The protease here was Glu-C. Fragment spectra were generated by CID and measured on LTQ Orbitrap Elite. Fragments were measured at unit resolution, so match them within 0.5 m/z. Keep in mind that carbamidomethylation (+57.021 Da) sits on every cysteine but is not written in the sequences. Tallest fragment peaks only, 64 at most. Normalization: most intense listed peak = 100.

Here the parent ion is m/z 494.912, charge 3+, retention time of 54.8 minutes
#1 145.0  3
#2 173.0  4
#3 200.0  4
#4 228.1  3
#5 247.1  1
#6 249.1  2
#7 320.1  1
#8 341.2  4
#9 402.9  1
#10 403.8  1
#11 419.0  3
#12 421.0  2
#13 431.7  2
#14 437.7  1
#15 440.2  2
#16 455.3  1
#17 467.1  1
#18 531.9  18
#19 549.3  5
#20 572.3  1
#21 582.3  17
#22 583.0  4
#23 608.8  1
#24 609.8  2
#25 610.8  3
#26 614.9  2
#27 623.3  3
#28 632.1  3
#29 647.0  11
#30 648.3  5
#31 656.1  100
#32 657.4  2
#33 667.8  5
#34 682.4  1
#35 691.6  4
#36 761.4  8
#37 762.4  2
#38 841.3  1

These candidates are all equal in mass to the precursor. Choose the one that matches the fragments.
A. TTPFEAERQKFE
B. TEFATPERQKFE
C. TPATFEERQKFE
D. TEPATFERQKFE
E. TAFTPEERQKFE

E fits best.

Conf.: very strong
Assignments: 419.0 y6(2+), 531.9 y8(2+), 582.3 y9(2+), 656.1 y10(2+), 691.6 y11(2+), 173.0 b2, 421.0 b4, 647.0 y10-18(2+), 145.0 a2